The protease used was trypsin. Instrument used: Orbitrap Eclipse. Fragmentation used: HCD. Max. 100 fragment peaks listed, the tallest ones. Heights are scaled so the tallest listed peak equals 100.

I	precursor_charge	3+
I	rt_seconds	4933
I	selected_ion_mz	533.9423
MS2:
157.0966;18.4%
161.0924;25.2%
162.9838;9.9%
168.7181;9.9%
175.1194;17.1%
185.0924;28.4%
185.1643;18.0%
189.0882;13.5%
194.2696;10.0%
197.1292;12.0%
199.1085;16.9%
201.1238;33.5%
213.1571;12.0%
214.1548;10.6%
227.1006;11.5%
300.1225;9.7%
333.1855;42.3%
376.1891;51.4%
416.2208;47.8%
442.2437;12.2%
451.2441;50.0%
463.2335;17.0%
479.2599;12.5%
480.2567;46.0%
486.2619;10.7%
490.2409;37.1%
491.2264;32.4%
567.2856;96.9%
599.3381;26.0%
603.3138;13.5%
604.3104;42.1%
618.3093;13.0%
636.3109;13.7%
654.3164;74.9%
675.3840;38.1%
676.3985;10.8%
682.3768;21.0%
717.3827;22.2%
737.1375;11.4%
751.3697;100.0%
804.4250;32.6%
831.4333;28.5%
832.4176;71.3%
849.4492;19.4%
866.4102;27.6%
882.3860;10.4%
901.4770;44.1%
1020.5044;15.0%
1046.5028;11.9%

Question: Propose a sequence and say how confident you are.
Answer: QLEHLLDPSSFTGR - confident

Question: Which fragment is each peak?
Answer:
  751.3697 y(7)+
  567.2856 y(5)+
  654.3164 y(6)+
  832.4176 b(7)-NH3+
  376.1891 y(7)++
  416.2208 b(7)-H2O++
  480.2567 y(4)+
  333.1855 y(3)+
  604.3104 b(5)-NH3+
  490.2409 y(9)++
  491.2264 b(4)-NH3+
  831.4333 b(7)-H2O+
  185.0924 int. PS
  866.4102 y(8)+
  717.3827 b(6)-NH3+
  849.4492 b(7)+
  157.0966 int. PS-CO
  175.1194 y(1)+
  463.2335 y(4)-NH3+
  636.3109 y(6)-H2O+
  603.3138 b(5)-H2O+
  479.2599 int. HLLD
  214.1548 a(2)+